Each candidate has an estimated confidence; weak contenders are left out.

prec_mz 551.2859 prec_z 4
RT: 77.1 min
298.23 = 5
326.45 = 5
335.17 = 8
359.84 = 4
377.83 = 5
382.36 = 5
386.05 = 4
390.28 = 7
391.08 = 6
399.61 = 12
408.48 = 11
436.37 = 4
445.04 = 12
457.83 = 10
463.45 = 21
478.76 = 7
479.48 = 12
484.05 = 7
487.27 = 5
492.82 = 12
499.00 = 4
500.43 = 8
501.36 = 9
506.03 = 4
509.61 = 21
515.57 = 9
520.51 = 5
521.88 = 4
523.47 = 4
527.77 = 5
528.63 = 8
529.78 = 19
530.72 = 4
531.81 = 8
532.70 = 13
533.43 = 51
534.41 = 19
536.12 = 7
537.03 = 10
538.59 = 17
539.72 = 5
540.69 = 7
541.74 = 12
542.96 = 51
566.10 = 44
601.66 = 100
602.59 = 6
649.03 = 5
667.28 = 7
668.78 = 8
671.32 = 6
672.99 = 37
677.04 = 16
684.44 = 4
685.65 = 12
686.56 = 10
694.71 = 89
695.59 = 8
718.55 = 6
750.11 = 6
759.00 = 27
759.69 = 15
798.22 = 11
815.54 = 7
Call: WKNEQEWAIEGISIENKK - confident, 99%
Mods: none | Error: +1.3 ppm | Share of listed intensity explained: 43% | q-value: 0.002 | Organism: Saccharomyces cerevisiae
Ion assignments: 718.55 [y6], 445.04 [y8++], 509.61 [y9++], 566.10 [y10++], 601.66 [y11++], 694.71 [y12++], 463.45 [y12+++], 759.00 [y13++], 672.99 [y17+++], 408.48 [b6++], 537.03 [b8++], 501.36 [b7++ or y4-NH3]

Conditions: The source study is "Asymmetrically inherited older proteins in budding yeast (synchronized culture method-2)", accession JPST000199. organism=Saccharomyces cerevisiae. The digest was prepared with trypsin. The mass spectrometer used for acquisition was LTQ Orbitrap. Fragments were measured at unit resolution, so match them within 0.5 m/z.